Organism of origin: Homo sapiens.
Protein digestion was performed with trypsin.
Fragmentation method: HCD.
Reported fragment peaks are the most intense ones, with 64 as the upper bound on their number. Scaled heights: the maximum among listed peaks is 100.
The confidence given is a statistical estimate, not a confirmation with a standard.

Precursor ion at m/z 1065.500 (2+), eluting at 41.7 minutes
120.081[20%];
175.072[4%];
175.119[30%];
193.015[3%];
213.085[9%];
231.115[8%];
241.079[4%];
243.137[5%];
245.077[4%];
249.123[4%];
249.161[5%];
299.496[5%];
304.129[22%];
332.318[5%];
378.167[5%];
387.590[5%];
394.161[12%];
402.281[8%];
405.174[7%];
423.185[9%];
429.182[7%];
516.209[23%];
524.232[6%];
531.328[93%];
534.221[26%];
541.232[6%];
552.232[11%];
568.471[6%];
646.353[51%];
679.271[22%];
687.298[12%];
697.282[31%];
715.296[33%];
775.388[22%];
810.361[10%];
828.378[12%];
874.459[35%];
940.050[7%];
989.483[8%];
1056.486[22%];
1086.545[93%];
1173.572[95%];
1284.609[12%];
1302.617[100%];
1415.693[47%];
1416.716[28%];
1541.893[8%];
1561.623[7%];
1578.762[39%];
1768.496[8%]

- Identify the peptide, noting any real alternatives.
    SSFTEYIESPDVEN[+0.9840]EVKR	99%

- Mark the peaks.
  * 1302.617 = y11+
* 1173.572 = y10+
* 531.328 = y4+
* 1086.545 = y9+
* 646.353 = y5+
* 1415.693 = y12+
* 1578.762 = y13+
* 874.459 = y7+
* 715.296 = b6+
* 697.282 = b6-H2O+
* 175.119 = y1+
* 534.221 = b5-H2O+
* 1056.486 = p-H2O++
* 304.129 = b3-H2O+
* 775.388 = y6+
* 120.081 = immonium F
* 828.378 = b7+
* 687.298 = a6+
* 1284.609 = y11-H2O+
* 394.161 = internal TEY
* 552.232 = b5+
* 810.361 = b7-H2O+
* 423.185 = b4+
* 213.085 = internal PD
* 989.483 = y8+
* 402.281 = y3+
* 405.174 = b4-H2O+
* 524.232 = a5+
* 541.232 = internal FTEY
* 378.167 = internal FTE
* 249.123 = internal FT
* 245.077 = internal EN[+0.9840]
* 175.072 = b2+

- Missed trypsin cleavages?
  Yes; the enzyme missed 1, after K17.